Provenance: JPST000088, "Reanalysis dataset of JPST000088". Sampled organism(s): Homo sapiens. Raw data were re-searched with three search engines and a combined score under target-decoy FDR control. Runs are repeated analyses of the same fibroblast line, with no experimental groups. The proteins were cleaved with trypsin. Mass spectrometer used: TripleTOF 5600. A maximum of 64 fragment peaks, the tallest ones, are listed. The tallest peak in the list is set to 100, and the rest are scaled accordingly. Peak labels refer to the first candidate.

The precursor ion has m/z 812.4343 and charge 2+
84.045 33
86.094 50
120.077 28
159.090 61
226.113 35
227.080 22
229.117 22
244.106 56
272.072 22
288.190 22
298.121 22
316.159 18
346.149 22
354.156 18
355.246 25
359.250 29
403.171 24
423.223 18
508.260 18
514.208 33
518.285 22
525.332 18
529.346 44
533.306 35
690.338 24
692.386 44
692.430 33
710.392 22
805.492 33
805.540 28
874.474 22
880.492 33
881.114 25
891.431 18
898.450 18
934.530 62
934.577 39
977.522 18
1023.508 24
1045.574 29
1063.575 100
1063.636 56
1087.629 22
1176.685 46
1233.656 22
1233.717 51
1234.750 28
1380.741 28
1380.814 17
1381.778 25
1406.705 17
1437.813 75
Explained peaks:
mz,ion
84.045,immonium E-H2O
86.094,immonium L/I
159.090,immonium W
244.106,b2
529.346,y5
690.338,b6
710.392,y13-H2O++
805.492,y7
934.530,y8
1045.574,y9-H2O
1063.575,y9
1176.685,y10
1380.741,y12
Suggested sequence: WGFGLEELYGLALR (good)
Calculated monoisotopic mass: 1622.8457 Da
Precursor error: +5.2 ppm
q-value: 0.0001
Protein: Golgi resident protein GCP60 (ACBD3, Q9H3P7)
Position in protein: 79-92
Protein's organism: Homo sapiens
Neutral mass: 1622.854 Da